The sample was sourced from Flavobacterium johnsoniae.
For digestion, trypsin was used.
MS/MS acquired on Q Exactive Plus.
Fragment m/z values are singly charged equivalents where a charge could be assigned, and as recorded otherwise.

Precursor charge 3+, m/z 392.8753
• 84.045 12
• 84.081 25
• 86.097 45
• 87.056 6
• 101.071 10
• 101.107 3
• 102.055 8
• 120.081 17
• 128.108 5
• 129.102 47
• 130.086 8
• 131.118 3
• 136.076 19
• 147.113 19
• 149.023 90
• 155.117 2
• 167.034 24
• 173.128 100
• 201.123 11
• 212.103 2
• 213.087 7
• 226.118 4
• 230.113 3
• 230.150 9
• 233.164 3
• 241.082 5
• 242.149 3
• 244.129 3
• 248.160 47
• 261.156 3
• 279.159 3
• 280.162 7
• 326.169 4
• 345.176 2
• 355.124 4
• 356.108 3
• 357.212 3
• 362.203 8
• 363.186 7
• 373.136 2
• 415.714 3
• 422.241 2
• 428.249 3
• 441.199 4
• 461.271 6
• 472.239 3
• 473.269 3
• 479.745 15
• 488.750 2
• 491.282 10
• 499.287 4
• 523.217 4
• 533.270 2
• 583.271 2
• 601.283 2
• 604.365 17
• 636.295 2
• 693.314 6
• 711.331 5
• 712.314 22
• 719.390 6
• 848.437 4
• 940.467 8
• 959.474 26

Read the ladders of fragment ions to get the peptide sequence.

A neutral mass of 1175.604 Da follows from the precursor at m/z 392.8753 with charge 3+.

y series (read from the C-terminus; start 19.018, water plus a proton):
y1 147.113: +128.095 = K
y2 248.160: +101.047 = T
y3 363.186: +115.026 = D
y4 491.282: +128.096 = K
y5 604.365: +113.083 = L/I
y6 719.390: +115.025 = D
y7 848.437: +129.047 = E
From: last y ion; to: whole peptide (MH+); difference: 328.17 = a gap of unknown composition

These singly charged ions give only part of the sequence: <328.17>EDLKDTK. Read L as L or I.

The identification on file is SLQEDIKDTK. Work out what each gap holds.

328.17: SLQ, 328.175 by calculation
Total: 1175.603 Da calculated, 1175.604 Da from the precursor.

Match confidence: 0.99
Fragment matches:
mz,ion
84.045,Imm-E-H2O
84.081,Imm-K-NH3
86.097,Imm-L/I
101.071,Imm-Q
101.107,Imm-K
102.055,Imm-E
129.102,y1-H2O
130.086,y1-NH3
147.113,y1
173.128,a2
201.123,b2
230.150,y2-H2O
242.149,internal-LQ
244.129,internal-KD
248.160,y2
326.169,y8+++
345.176,y3-H2O
355.124,internal-QED-H2O
357.212,internal-DIK
363.186,y3
373.136,internal-QED
415.714,y7-H2O++
441.199,b4-NH3
472.239,internal-DIKD
473.269,y4-H2O
479.745,y8-H2O++
488.750,y8++
491.282,y4
604.365,y5
719.390,y6
848.437,y7
959.474,y8-NH3